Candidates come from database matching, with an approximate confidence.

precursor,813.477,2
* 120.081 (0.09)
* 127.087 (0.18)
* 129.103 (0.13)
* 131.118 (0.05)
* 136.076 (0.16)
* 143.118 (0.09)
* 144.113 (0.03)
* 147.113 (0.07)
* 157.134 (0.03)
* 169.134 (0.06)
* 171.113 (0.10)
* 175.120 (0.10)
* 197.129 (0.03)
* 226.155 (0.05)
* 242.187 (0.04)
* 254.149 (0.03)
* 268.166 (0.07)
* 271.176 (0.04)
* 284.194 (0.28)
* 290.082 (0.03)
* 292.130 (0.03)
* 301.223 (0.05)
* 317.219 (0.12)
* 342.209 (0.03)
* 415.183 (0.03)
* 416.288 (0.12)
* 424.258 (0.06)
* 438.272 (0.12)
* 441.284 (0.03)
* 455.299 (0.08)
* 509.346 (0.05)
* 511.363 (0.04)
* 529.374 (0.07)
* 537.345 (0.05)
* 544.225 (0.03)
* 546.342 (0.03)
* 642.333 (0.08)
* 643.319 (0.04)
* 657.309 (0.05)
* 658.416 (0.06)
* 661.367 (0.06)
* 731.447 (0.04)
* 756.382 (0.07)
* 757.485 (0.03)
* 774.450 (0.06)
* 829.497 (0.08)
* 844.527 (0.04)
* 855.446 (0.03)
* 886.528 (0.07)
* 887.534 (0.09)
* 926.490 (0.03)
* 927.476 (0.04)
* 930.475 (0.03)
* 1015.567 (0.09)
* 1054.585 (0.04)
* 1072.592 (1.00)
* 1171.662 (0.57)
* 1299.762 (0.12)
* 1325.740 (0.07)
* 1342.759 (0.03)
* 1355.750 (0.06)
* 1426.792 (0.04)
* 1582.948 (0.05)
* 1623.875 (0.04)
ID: not identified

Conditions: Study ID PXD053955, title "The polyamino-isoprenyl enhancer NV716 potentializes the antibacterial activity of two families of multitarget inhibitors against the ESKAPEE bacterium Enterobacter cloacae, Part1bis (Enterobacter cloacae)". The origin of the sample is Enterobacter cloacae. Conditions of this sample: strain: ATCC 23355; material: cell lysate; extract: streptavidin enrichment of click-labelled proteins. Proteolytic enzyme: trypsin. Which instrument? Q Exactive Plus. Charge deconvolution was applied to those fragments whose charge was readable.